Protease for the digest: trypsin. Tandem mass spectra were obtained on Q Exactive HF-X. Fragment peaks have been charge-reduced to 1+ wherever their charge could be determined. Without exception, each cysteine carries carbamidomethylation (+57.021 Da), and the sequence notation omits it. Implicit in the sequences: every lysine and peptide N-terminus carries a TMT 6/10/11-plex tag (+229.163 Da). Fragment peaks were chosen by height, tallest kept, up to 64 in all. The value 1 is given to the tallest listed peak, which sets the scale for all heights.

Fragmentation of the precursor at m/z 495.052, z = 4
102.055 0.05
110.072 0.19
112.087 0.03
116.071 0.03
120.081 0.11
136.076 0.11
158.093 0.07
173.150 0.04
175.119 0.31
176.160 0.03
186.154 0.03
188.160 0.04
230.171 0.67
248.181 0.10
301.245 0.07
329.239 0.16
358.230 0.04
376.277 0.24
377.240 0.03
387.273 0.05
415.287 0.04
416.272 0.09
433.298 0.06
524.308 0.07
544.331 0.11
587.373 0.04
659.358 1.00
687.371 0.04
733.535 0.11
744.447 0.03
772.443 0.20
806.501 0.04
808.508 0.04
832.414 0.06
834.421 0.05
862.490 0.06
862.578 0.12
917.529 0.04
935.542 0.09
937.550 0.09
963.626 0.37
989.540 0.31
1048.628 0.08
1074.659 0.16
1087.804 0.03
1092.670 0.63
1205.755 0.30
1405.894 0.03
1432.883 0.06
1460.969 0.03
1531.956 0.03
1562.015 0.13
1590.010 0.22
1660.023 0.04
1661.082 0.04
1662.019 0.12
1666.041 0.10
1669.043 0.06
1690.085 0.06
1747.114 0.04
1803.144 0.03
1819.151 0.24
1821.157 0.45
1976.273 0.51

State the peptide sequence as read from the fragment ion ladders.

Precursor at m/z 495.052 and 4+, hence neutral mass 1976.179 Da.

y series read C-terminus first; origin at water plus a proton (19.018):
y1 376.277: +357.259 = K(+229.16)
y2 733.535: +357.258 = K(+229.16)
y3 862.578: +129.043 = E
y4 963.626: +101.048 = T
y5 1092.670: +129.044 = E
y6 1205.755: +113.085 = L/I
Delta mass, final y ion to intact peptide (MH+): 771.43 = a stretch that the mass alone does not identify

b ions, from the N-terminus, starting at a proton (1.007):
b1 329.239: +328.232 = V with the terminal +229.16
b2 416.272: +87.033 = S
b3 544.331: +128.059 = Q
b4 659.358: +115.027 = D
b5 772.443: +113.085 = L/I

With a calculated mass of 1976.176 Da, VSQDLIETEKK is the matched peptide. The ladders do not distinguish L from I.

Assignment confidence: almost certain, 99%
Explained peaks: 102.055 is imm E; 230.171 is cleaved tag; 301.245 is a1; 329.239 is b1; 376.277 is y1; 416.272 is b2; 544.331 is b3; 659.358 is b4; 733.535 is y2; 744.447 is a5; 772.443 is b5; 862.578 is y3; 963.626 is y4; 1074.659 is y5-H2O; 1092.670 is y5; 1205.755 is y6